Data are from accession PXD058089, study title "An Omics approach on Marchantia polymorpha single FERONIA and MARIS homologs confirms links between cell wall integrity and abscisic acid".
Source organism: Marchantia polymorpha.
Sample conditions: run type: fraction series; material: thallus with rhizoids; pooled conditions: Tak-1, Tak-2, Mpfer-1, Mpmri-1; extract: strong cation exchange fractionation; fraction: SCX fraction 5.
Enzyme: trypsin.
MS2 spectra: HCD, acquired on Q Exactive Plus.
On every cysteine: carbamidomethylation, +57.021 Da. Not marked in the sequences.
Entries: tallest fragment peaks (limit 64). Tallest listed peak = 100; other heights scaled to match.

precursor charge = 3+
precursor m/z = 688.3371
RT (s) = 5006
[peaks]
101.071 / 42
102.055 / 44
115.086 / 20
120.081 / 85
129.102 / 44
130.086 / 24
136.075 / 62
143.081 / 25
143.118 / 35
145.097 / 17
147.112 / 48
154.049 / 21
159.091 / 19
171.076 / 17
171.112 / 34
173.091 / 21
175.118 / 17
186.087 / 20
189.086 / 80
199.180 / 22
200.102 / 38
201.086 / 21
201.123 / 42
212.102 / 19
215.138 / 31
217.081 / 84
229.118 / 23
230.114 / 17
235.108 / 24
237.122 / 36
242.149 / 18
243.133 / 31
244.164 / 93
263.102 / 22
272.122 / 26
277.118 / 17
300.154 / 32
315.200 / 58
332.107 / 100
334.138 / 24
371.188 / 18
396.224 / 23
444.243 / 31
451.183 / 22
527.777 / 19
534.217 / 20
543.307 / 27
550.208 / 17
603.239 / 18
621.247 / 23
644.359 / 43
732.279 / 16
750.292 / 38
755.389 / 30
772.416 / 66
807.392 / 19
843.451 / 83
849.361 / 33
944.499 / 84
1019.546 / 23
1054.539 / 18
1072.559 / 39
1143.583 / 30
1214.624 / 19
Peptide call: SEDFAAEVAAQTAQTVEAPK
P(correct): 99%
Modifications: none
Calculated mass: 2061.9855 Da
Backbone bonds with an ion: 17 of 19
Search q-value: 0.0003
Protein match: Elongation factor Ts, mitochondrial (EFTS, A0A176WAV9)
Organism: Marchantia polymorpha
Order taken from the database: S1-E2, F4-A5
Peak identities: 332.107 [b3], 244.164 [y2], 120.081 [F immonium], 944.499 [y9], 217.081 [b2], 843.451 [y8], 189.086 [a2], 772.416 [y7], 315.200 [y3], 147.112 [y1], 129.102 [y1-H2O], 102.055 [E immonium], 644.359 [y6], 201.123 [TV internal], 101.071 [Q immonium], 1072.559 [y10], 750.292 [b7], 200.102 [AQ internal], 143.118 [VA-CO internal], 171.112 [VA internal], 849.361 [b8], 300.154 [AEV internal], 444.243 [y4], 755.389 [y7-NH3], 1143.583 [y11], 543.307 [y5], 272.122 [AAE internal], 143.081 [AA internal], 334.138 [DFA internal], 235.108 [DF-CO internal], 130.086 [y1-NH3], 229.118 [EV internal], 621.247 [b6], 263.102 [DF internal], 173.091 [TA internal], 201.086 [AE internal], 115.086 [AA-CO internal], 527.777 [y10-H2O++], 212.102 [QT-H2O internal], 1214.624 [y12], 603.239 [b6-H2O], 242.149 [VAA internal], 371.188 [AAEV internal], 1054.539 [y10-H2O], 550.208 [b5], 145.097 [TA-CO internal], 230.114 [QT internal], 732.279 [b7-H2O]